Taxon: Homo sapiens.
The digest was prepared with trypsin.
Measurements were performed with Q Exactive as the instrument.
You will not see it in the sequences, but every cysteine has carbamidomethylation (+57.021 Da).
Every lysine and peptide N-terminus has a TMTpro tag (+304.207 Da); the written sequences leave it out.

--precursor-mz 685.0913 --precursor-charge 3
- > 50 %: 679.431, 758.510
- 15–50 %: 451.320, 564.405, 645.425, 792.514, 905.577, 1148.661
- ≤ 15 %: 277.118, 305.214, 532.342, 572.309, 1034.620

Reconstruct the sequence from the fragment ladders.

Precursor (3+) at m/z 685.0913: neutral mass 2052.252 Da.

The y-ion series, read from the C-terminus, with a start of 19.018 (water plus a proton):
y1 451.320: +432.302 = K(+304.21)
y2 564.405: +113.085 = L/I
y3 679.431: +115.026 = D
y4 792.514: +113.083 = L/I
Taking the last y ion from MH+ leaves 1260.75 = a gap (residues unknown)

The b ladder begins at 1.007 (a proton) and is read from the N-terminus:
b2 532.342: +531.335 = possibly A + R, or L/I + N, or Q + V, after taking off the terminal +304.21
b3 645.425: +113.083 = L/I
b4 758.510: +113.085 = L/I
b5 905.577: +147.067 = F
b6 1034.620: +129.043 = E
b7 1148.661: +114.041 = N

The complement of y 792.514 lies 113.09 from b 1148.661: L/I

Sequence with mass gaps: [531.335 Da]LLFENLLDLK. Any L could be I.

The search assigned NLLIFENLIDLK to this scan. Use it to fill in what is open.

531.335 Da is (tmtpro)-NL, whose residues add up to 531.334.
Its calculated mass is 2052.248 Da, and the precursor gives 2052.252.

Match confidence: firm, 99%
Marked peaks:
int(FE) 277.12
tag ion 305.21
y1 451.32
b2 532.34
y2 564.41
b3 645.43
y3 679.43
b4 758.51
y4 792.51
b5 905.58
b6 1034.62
b7 1148.66